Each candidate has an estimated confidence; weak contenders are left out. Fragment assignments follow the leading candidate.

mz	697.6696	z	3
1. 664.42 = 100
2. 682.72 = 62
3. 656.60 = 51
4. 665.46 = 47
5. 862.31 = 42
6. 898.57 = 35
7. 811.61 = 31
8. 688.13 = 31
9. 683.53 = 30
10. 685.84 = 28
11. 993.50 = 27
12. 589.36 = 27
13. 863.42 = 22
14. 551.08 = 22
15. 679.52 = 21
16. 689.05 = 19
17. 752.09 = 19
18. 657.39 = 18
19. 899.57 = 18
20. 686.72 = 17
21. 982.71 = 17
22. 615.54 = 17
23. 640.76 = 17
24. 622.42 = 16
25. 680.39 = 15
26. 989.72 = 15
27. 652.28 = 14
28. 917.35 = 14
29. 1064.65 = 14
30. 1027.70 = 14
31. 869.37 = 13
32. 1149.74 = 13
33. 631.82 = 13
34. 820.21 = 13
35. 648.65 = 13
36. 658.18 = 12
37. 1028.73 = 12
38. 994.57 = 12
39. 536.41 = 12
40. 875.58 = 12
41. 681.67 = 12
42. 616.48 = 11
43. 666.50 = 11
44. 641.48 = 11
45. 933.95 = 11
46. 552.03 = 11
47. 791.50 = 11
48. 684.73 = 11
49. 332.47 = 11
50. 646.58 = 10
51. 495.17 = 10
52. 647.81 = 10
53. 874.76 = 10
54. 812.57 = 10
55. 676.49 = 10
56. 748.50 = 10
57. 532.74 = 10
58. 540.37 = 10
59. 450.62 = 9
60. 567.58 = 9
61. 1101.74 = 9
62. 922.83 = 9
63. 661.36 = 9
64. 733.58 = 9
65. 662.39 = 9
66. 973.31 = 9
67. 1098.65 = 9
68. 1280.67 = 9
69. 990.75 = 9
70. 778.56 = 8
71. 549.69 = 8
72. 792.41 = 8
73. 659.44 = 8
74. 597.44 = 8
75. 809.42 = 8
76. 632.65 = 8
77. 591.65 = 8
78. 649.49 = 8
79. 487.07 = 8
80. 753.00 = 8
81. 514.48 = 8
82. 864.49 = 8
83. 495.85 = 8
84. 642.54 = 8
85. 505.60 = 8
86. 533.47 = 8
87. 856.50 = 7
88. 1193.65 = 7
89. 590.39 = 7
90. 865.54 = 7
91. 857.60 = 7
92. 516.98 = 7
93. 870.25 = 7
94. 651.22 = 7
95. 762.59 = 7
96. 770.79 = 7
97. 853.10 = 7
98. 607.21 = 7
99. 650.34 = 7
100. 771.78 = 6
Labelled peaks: y5 (664.42) | y6 +F (811.61) | y7 +S (898.57) | y8 +E (1027.70) | y8²⁺ (514.48) | y9 +A (1098.65) | y13²⁺ (752.09) | y14²⁺ +D (809.42) | b5 (589.36) | b8 +SGE (862.31) | b9 +M (993.50) | b10²⁺ +A (532.74) | b11 +E (1193.65) | b11²⁺ (597.44) | b12 +S (1280.67) | b12²⁺ (640.76) | b5 iso1 (590.39) | y5 iso1 (665.46) | y6 iso1 (812.57) | b8 iso1 (863.42) | y7 iso1 (899.57) | b9 iso1 (994.57)
Candidate: ARFVDSGEMAESFPYRTK - secure, 99%
Mods: none
Formula: C92H139N25O29S
Precursor mass error: -1.0 ppm
Share of listed intensity explained: 33%
Bonds covered: 8 of 17
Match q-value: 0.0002
Precursor neutral mass: 2089.987 Da
Residues whose order the peaks leave open: A1-V4, S6-E8, P14-K18

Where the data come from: enzyme=trypsin. Fragmentation was carried out by CID, with LTQ Orbitrap Elite as the instrument. Fragment m/z values are accurate only to about 0.5.